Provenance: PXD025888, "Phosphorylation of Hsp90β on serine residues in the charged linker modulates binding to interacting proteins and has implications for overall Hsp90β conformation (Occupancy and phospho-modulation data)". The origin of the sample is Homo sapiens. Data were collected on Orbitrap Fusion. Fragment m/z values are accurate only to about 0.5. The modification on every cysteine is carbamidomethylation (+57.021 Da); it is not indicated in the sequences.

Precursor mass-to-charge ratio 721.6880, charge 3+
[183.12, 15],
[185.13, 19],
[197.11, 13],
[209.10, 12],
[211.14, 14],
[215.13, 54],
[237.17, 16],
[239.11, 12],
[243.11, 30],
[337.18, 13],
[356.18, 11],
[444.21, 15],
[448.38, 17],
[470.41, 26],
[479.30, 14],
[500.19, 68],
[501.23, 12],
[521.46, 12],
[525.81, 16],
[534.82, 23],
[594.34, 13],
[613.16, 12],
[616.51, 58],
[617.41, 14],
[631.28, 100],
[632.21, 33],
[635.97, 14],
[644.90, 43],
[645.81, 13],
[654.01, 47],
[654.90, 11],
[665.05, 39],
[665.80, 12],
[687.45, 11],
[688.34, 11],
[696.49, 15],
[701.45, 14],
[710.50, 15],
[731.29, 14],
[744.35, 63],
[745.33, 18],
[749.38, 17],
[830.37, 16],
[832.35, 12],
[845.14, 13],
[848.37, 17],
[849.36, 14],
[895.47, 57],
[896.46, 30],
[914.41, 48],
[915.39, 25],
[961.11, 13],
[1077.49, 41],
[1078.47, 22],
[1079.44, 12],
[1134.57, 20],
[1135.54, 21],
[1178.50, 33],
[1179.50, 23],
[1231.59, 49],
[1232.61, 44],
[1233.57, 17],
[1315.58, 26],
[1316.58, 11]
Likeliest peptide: ELMTHHVHTYGLIMGGSNR(+10.01)
Match confidence: 99%
Lower-ranked matches: none
Calculated monoisotopic mass: 2162.0389 Da
Share of listed intensity explained: 60%
Backbone bonds with an ion: 13 of 18
Species: Homo sapiens
Measured neutral mass: 2162.042 Da
Explained peaks:
[183.12, 15] [unknown],
[185.13, 19] [y1],
[197.11, 13] [unknown],
[209.10, 12] [unknown],
[211.14, 14] [unknown],
[215.13, 54] [a2],
[237.17, 16] [unknown],
[239.11, 12] [unknown],
[243.11, 30] [b2],
[337.18, 13] [unknown],
[356.18, 11] [b3-H2O],
[444.21, 15] [unknown],
[448.38, 17] [unknown],
[470.41, 26] [unknown],
[479.30, 14] [unknown],
[500.19, 68] [y5],
[501.23, 12] [y5 13C],
[521.46, 12] [unknown],
[525.81, 16] [unknown],
[534.82, 23] [b9-H2O(2+)],
[594.34, 13] [unknown],
[613.16, 12] [unknown],
[616.51, 58] [unknown],
[617.41, 14] [unknown],
[631.28, 100] [y6],
[632.21, 33] [y6 13C],
[635.97, 14] [unknown],
[644.90, 43] [b11-H2O(2+)],
[645.81, 13] [unknown],
[654.01, 47] [b11(2+)],
[654.90, 11] [unknown],
[665.05, 39] [unknown],
[665.80, 12] [unknown],
[687.45, 11] [unknown],
[688.34, 11] [unknown],
[696.49, 15] [unknown],
[701.45, 14] [b12-H2O(2+)],
[710.50, 15] [b12(2+)],
[731.29, 14] [b6-H2O],
[744.35, 63] [y7],
[745.33, 18] [y7 13C],
[749.38, 17] [b6],
[830.37, 16] [b7-H2O],
[832.35, 12] [b14(2+)],
[845.14, 13] [y15(2+)],
[848.37, 17] [b7],
[849.36, 14] [unknown],
[895.47, 57] [y16(2+)],
[896.46, 30] [unknown],
[914.41, 48] [y9],
[915.39, 25] [y9 13C],
[961.11, 13] [y17(2+)],
[1077.49, 41] [y10],
[1078.47, 22] [y10 13C],
[1079.44, 12] [unknown],
[1134.57, 20] [unknown],
[1135.54, 21] [unknown],
[1178.50, 33] [y11],
[1179.50, 23] [y11 13C],
[1231.59, 49] [unknown],
[1232.61, 44] [unknown],
[1233.57, 17] [unknown],
[1315.58, 26] [y12],
[1316.58, 11] [y12 13C]